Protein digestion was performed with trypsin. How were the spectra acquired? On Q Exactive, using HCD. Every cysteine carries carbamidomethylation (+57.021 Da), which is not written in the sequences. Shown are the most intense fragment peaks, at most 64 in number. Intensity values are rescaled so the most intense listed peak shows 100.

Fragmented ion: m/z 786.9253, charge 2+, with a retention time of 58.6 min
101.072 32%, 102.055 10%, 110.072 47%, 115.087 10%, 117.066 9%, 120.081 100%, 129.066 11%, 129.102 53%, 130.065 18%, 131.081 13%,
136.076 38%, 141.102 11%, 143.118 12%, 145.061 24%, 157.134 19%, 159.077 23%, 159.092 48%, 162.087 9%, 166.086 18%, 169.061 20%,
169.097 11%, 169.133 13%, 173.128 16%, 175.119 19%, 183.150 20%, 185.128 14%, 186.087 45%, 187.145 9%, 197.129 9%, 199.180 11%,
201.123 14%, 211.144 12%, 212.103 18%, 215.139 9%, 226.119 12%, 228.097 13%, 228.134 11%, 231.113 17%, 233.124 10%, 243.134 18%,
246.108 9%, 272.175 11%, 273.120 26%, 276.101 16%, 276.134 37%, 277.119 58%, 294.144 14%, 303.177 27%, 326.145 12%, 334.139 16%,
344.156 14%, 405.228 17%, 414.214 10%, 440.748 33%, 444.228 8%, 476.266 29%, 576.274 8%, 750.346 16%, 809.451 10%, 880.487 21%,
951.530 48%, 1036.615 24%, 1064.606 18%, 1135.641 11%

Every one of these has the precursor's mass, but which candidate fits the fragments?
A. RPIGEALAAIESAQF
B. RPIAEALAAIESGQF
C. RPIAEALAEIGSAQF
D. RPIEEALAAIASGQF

D fits best. b and y ions that find a matching peak: 2 for A, 3 for B, 5 for C and 10 for D.

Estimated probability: 0.99
Fragment matches: 101.072 [imm(Q)] | 102.055 [imm(E)] | 120.081 [imm(F)] | 166.086 [y1] | 273.120 [int. SGQ] | 276.134 [y2-H2O] | 277.119 [y2-NH3] | 294.144 [y2] | 334.139 [y3-NH3] | 344.156 [int. ASGQ] | 405.228 [b7²⁺] | 440.748 [b8²⁺] | 476.266 [b9²⁺] | 809.451 [b7] | 880.487 [b8] | 951.530 [b9] | 1036.615 [a10] | 1064.606 [b10] | 1135.641 [b11]